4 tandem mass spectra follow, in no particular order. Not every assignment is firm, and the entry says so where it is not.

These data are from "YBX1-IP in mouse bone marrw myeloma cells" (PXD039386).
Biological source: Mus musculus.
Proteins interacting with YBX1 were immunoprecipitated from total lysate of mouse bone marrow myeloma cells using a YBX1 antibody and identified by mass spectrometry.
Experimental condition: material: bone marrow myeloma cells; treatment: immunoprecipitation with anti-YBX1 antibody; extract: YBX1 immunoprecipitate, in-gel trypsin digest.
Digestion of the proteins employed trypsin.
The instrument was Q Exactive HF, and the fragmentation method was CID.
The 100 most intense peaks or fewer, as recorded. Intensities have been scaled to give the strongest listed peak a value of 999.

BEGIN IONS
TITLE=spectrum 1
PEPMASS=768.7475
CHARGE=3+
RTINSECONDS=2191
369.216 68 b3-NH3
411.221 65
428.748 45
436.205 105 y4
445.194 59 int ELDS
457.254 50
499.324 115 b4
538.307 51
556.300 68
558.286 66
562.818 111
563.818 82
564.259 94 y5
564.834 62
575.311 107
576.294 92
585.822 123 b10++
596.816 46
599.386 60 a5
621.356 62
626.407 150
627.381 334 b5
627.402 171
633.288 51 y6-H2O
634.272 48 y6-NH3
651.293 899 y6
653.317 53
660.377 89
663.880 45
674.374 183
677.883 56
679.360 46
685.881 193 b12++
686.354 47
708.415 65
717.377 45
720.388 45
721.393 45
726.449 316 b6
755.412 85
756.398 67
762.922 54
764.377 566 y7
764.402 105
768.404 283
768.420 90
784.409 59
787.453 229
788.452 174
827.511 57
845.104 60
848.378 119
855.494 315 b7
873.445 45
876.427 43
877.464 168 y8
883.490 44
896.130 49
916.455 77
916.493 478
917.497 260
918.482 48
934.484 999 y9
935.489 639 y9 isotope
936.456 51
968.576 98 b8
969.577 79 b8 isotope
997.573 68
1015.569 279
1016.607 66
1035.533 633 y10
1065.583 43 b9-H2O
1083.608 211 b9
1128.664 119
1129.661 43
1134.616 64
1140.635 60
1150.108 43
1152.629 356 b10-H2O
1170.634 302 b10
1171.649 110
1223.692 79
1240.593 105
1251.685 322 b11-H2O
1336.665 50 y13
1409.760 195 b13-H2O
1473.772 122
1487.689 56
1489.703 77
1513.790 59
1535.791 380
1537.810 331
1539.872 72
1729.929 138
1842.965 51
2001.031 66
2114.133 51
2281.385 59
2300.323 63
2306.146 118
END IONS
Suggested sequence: VTK[Carbamidomethyl]LQVELDSVTGLLSQSDSK
Posterior probability: 0.35
Close rivals: [Carbamidomethyl]-VTKLQVELDSVTGLLSQSDSK (0.20); another sequence or form (0.45)

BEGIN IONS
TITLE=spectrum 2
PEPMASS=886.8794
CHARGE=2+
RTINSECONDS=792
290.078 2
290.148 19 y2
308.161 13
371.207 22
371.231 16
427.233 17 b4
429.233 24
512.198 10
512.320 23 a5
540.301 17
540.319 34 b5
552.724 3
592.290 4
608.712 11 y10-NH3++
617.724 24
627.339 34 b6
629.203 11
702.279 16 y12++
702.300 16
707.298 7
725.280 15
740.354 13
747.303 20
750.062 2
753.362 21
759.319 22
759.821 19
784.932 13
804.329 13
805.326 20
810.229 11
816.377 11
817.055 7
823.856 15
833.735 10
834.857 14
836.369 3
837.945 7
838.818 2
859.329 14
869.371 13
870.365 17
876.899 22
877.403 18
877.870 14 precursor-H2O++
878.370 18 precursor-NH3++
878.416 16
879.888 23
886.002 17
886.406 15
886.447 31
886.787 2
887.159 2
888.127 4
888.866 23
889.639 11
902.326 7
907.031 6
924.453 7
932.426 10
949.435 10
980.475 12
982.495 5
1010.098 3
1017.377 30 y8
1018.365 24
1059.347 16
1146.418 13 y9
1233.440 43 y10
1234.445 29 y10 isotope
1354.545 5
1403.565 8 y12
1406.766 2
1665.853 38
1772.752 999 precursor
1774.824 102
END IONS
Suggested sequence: [Carbamidomethyl]-AQLGISEDHC[Carbamidomethyl]EGEDR
Posterior probability: 0.35
Close rivals: another sequence or form (0.65)

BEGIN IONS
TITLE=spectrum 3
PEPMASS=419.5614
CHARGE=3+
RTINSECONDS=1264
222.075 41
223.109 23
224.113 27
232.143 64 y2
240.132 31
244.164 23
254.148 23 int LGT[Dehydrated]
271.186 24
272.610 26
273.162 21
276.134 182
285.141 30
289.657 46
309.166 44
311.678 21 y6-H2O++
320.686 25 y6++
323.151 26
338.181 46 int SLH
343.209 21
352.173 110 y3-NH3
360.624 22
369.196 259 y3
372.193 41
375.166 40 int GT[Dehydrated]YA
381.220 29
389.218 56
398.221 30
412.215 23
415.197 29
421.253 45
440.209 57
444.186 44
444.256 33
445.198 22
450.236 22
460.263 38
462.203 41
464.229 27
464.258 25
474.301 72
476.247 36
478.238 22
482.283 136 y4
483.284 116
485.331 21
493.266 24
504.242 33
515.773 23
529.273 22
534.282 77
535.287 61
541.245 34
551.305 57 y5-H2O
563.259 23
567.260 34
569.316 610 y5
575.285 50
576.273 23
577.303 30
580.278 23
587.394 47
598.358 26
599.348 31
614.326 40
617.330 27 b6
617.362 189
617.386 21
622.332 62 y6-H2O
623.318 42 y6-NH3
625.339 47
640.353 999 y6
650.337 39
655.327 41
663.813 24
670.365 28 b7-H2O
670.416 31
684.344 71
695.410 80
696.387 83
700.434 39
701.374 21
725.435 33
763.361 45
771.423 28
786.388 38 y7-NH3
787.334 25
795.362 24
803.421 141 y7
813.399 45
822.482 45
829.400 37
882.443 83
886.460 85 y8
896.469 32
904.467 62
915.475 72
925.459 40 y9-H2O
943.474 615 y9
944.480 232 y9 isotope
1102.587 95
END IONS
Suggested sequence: LSLGT[Dehydrated]YASLHGR
Posterior probability: 0.85
Close rivals: another sequence or form (0.15)
Precursor error: -3.9 ppm
Matched intensity: 53%
Taxon: Mus musculus

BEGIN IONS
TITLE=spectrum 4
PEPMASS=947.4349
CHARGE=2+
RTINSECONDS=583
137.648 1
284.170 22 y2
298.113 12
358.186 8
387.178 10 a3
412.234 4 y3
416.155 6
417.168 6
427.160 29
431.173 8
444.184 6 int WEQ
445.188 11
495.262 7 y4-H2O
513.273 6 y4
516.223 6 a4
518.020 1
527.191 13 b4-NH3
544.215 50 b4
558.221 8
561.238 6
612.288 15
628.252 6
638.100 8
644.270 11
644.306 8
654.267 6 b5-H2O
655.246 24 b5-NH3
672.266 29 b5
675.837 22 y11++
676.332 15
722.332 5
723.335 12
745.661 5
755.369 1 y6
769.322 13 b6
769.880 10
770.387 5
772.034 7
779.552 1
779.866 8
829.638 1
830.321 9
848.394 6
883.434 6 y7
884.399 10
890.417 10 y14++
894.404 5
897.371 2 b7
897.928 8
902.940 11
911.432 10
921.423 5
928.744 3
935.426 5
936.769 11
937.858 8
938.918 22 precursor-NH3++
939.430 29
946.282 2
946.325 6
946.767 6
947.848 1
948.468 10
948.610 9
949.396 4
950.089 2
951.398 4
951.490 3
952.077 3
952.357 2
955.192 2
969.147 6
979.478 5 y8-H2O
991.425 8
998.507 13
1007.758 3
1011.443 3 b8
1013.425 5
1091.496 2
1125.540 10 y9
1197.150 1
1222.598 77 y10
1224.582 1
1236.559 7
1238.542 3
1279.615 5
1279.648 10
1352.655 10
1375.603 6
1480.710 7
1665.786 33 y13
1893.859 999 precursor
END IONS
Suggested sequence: [Carbamidomethyl]-GNWEQPQNQNQTQHK
Posterior probability: 0.30
Close rivals: another sequence or form (0.70)